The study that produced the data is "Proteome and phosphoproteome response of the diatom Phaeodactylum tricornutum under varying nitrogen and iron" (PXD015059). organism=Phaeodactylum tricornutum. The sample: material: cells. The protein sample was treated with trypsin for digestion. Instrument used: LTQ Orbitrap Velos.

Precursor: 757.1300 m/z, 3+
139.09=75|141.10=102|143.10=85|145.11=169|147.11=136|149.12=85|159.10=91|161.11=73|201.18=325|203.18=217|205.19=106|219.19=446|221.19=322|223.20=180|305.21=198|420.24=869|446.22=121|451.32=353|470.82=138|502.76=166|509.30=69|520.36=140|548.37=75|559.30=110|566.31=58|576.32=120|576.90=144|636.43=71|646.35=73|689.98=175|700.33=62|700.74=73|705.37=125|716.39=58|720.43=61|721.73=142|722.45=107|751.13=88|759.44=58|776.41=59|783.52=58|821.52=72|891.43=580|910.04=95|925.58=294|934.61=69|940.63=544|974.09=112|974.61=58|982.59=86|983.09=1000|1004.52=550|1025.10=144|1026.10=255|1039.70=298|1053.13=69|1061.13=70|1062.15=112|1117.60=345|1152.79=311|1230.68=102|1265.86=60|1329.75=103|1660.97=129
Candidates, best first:
1. [iTRAQ8plex]-N[Deamidated]GVEADLILVGK[iTRAQ8plex]K[iTRAQ8plex] 99%
Theoretical neutral mass: 2268.3821 Da
Precursor error: -6.1 ppm
Bonds covered: 10 of 12
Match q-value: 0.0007
Precursor neutral mass: 2268.368 Da
Peak identities: b1 420.24 | b6 891.43 | b7 1004.52 | y3 940.63 | y1 451.32 | b8 1117.60 | y5 1152.79 | y4 1039.70 | y12++ 925.58 | cleaved tag 305.21 | y7++ 689.98 | y5++ 576.90 | y4++ 520.36 | y3++ 470.82 | b4 705.37 | b3 576.32 | b3-NH3 559.30 | b10 1329.75 | b9 1230.68 | b12++ 910.04 | prec-H2O+++ 751.13 | y6 1265.86 | b5 776.41